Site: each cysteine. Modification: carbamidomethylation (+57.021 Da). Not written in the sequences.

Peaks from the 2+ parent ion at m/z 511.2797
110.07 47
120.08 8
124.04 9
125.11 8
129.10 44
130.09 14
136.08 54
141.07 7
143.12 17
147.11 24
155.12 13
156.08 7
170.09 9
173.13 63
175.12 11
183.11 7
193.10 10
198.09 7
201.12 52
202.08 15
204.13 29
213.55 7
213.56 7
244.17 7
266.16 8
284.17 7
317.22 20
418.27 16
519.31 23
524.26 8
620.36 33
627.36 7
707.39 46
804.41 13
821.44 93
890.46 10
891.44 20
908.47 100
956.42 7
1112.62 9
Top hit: LSNSTTTLGK (99%)
Modified residues: none | Calculated monoisotopic mass: 1020.5451 Da | Error: -0.3 ppm | Share of listed intensity explained: 69% | Backbone bonds with an ion: 9 of 9 | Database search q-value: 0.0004 | Measured neutral mass: 1020.545 Da
Assignments:
110.07 47 none
120.08 8 none
124.04 9 none
125.11 8 none
129.10 44 y1-H2O
130.09 14 y1-NH3
136.08 54 none
141.07 7 none
143.12 17 none
147.11 24 y1
155.12 13 none
156.08 7 none
170.09 9 none
173.13 63 a2
175.12 11 none
183.11 7 b2-H2O
193.10 10 none
198.09 7 none
201.12 52 b2
202.08 15 internal SN
204.13 29 y2
213.55 7 none
213.56 7 none
244.17 7 none
266.16 8 none
284.17 7 none
317.22 20 y3
418.27 16 y4
519.31 23 y5
524.26 8 none
620.36 33 y6
627.36 7 none
707.39 46 y7
804.41 13 y8-NH3
821.44 93 y8
890.46 10 y9-H2O
891.44 20 y9-NH3
908.47 100 y9
956.42 7 none
1112.62 9 none

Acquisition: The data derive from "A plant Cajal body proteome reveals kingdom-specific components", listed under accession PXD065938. The analysed material came from Nicotiana benthamiana. Conditions of this sample: material: leaf; extract: streptavidin-enriched biotinylated proteins; treatment: biotin labelling; method: Q Exactive HF, top7; pooled peak list. Proteolytic enzyme: trypsin. Processing: isotope clusters collapsed and converted to charge 1; other peaks left as measured.